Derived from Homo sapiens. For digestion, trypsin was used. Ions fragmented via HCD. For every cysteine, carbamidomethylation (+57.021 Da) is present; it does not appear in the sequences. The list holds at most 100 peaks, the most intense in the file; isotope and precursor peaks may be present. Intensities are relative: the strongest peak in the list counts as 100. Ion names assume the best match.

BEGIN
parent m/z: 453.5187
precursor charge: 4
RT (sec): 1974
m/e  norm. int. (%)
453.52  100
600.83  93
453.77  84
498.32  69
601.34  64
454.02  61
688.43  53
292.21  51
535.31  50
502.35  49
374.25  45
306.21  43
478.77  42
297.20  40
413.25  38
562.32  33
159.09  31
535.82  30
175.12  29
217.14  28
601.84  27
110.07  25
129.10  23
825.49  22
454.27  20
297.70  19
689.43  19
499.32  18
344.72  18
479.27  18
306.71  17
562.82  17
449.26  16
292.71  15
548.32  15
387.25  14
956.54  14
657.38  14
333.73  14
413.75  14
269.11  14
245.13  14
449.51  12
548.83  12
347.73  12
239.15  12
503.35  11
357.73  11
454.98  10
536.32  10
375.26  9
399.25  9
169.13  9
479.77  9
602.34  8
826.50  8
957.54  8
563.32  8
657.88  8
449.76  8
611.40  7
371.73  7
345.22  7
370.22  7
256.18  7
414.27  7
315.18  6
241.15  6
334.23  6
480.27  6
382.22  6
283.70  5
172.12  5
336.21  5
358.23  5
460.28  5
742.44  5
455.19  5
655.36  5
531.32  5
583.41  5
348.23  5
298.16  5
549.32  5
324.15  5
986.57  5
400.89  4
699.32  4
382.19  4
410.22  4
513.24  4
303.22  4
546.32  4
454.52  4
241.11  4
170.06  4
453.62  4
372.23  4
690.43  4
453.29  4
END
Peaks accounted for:
| m/z | ion |
|---|---|
| 175.12 | y1 +R |
| 303.22 | y2 +K |
| 374.25 | y3 +A |
| 502.35 | y4 +K |
| 688.43 | y5 +W |
| 344.72 | y5^2 |
| 825.49 | y6 +H |
| 413.25 | y6^2 |
| 956.54 | y7 +M |
| 478.77 | y7^2 |
| 535.31 | y8^2 +I |
| 600.83 | y9^2 +M |
| 400.89 | y9^3 |
| 657.38 | y10^2 +L |
| 256.18 | b2 +VR |
| 370.22 | b3 +N |
| 498.32 | b4 +K |
| 611.40 | b5 +L |
| 306.21 | b5^2 |
| 742.44 | b6 +M |
| 371.73 | b6^2 |
| 986.57 | b8 +IM |
| 562.32 | b9^2 +H |
| 655.36 | b10^2 +W |
| 546.32 | b13^3 +KAK |
| 336.21 | y5-17^2 |
| 239.15 | b2-17 |
| 241.15 | b4-17^2 |
| 297.20 | b5-18^2 |
| 297.70 | b5-17^2 |
| 583.41 | a5 |
| 449.26 | parent-17^4 |
| 453.52 | parent^4 |
| 217.14 | internal LM-28 |
| 241.11 | internal MH-28 |
| 245.13 | internal LM |
| 269.11 | internal MH |
| 315.18 | internal WK |
| 324.15 | internal HW |
| 399.25 | internal RNK |
| 455.19 | internal MHW |
| 513.24 | internal MIMH |
| 110.07 | Imm-H |
| 159.09 | Imm-W |
| 306.71 | b5^2 iso1 |
| 345.22 | y5^2 iso1 |
| 372.23 | b6^2 iso1 |
| 375.26 | y3 iso1 |
| 413.75 | y6^2 iso1 |
| 449.51 | parent-17^4 iso1 |
| 449.76 | parent-17^4 iso2 |
| 453.77 | parent^4 iso1 |
| 454.02 | parent^4 iso2 |
| 454.27 | parent^4 iso3 |
| 479.27 | y7^2 iso1 |
| 479.77 | y7^2 iso2 |
| 480.27 | y7^2 iso3 |
| 499.32 | b4 iso1 |
| 503.35 | y4 iso1 |
| 535.82 | y8^2 iso1 |
| 536.32 | y8^2 iso2 |
| 562.82 | b9^2 iso1 |
| 563.32 | b9^2 iso2 |
| 601.34 | y9^2 iso1 |
| 601.84 | y9^2 iso2 |
| 602.34 | y9^2 iso3 |
| 657.88 | y10^2 iso1 |
| 689.43 | y5 iso1 |
| 690.43 | y5 iso2 |
| 826.50 | y6 iso1 |
| 957.54 | y7 iso1 |
Suggested sequence: VRNKLMIMHWKAKR (99%)
Theoretical neutral mass: 1810.0335 Da
Cleavages seen: 12 of 13
From protein: Transcription elongation factor A protein-like 1 (TCEAL1, Q15170)
Position in protein: 140-153
Measured neutral mass: 1810.046 Da